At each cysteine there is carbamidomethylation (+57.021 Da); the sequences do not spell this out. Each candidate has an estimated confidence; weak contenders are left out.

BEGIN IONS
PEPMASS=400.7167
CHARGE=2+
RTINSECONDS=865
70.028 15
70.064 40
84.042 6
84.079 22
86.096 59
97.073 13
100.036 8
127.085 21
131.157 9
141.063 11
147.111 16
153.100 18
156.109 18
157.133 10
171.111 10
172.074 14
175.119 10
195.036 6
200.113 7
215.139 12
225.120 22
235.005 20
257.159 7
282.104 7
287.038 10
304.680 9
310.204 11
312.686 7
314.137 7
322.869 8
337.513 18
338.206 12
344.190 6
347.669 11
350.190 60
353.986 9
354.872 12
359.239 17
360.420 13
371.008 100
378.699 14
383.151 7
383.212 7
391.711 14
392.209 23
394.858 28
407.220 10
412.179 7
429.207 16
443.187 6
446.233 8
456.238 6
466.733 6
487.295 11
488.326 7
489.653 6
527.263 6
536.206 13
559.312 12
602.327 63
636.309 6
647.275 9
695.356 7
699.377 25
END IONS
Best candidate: TPDGAALR 98%
Formula: C33H57N11O12 | Precursor mass error: +0.0 ppm | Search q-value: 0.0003 | Measured neutral mass: 799.419 Da
What each peak is: immonium P 70.064 | immonium L/I 86.096 | a2 171.111 | y1 175.119 | b3 314.137 | y7++ 350.190 | y3 359.239 | parent-H2O++ 391.711 | parent-NH3++ 392.209 | int PDGAA 412.179 | y5 487.295 | y6 602.327 | y7 699.377

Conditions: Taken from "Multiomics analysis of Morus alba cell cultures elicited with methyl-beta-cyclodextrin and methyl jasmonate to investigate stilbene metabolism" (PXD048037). The biological material was derived from Morus alba. Experimental condition: material: suspension culture cells; extract: total protein, phenol extraction, tryptic digest; treatment: control (unelicited); time: 72 h. Digestion protease: trypsin. The fragmentation method was CID, and the measurements were made on 6550 iFunnel Q-TOF LC/MS.